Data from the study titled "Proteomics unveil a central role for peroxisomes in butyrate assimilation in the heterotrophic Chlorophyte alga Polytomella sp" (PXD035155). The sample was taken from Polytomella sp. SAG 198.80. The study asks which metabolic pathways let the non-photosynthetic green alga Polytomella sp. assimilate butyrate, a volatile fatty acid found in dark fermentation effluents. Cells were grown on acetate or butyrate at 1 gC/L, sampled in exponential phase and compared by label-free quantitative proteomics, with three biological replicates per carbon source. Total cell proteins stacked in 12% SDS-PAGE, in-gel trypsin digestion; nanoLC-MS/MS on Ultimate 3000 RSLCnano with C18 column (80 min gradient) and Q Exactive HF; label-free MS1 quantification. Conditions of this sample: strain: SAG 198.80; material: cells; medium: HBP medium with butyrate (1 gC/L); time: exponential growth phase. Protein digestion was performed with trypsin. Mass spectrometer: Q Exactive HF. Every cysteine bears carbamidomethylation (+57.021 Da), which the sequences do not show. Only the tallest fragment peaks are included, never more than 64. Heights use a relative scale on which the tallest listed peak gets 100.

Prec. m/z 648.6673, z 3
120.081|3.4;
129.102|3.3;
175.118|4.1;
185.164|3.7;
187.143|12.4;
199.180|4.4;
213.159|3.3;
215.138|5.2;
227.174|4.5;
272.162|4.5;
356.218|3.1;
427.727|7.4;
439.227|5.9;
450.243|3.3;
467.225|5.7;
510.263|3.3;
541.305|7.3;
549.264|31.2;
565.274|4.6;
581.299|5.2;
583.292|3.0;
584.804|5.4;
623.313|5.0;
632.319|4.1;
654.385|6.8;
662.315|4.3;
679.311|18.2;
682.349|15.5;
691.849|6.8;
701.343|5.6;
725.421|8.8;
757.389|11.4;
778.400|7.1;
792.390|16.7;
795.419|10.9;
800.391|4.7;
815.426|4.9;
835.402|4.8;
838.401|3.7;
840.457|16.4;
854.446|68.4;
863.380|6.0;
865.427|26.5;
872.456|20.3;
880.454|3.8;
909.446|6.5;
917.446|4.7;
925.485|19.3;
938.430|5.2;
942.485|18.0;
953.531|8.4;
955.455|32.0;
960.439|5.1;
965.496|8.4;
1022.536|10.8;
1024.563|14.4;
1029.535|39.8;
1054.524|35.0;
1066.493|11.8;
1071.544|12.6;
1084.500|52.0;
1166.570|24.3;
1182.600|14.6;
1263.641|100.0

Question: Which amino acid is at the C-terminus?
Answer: R, arginine.

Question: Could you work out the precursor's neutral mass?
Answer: 1942.980 Da. Working: subtract the proton mass 1.00728 from the m/z, then multiply by 3.

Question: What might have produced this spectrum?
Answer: TIITDHPHSFITAFSTR
Certainty: very high, 99%

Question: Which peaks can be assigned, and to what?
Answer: 1263.64 y11, 1029.54 y9, 865.43 y15^2+, 1166.57 y10, 925.49 y8-17, 942.49 y8, 682.35 y6, 187.14 a2, 795.42 y7, 778.40 b7, 691.85 y12-18^2+, 467.23 internal ITDH, 215.14 b2, 581.30 y5, 623.31 y11-18^2+, 800.39 y14-17^2+, 175.12 y1, 632.32 y11^2+, 120.08 immonium F, 510.26 y4

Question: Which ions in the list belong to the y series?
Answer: y1, y4, y5, y6, y7, y8, y9, y10, y11 and y15.

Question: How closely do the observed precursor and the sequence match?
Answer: Theoretical m/z = 648.6706, thus error = -5.2 ppm.